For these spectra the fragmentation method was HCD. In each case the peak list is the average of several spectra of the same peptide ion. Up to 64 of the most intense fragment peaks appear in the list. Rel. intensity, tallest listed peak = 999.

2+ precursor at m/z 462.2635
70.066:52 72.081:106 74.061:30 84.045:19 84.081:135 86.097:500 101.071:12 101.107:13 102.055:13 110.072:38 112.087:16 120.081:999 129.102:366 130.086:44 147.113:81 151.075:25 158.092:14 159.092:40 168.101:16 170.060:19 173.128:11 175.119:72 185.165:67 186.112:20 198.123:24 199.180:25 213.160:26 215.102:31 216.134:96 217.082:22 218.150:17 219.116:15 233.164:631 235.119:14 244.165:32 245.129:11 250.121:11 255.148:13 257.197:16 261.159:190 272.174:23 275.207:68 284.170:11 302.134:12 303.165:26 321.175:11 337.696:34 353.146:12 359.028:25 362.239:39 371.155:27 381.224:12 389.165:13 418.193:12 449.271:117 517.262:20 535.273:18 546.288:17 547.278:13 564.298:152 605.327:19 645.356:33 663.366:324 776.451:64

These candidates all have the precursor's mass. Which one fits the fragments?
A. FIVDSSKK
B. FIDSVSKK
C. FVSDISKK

Best fit: A
b and y ions matched in the spectrum: 8 for A, 6 for B and 4 for C.

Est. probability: 99%
Fragment annotation: imm V (72.081), imm K-NH3 (84.081), imm L/I (86.097), imm K (101.107), imm F (120.081), y(1)-H2O (129.102), y(1)-NH3 (130.086), y(1) (147.113), internal IV-CO (185.165), internal IV (213.160), internal VD (215.102), y(4)-H2O++ (216.134), a(2) (233.164), y(2)-H2O (257.197), b(2) (261.159), y(2) (275.207), internal VDS (302.134), internal SSK (303.165), y(3) (362.239), internal VDSS (389.165), internal DSSK (418.193), y(4) (449.271), y(5)-H2O (546.288), y(5) (564.298), y(6)-H2O (645.356), y(6) (663.366), y(7) (776.451)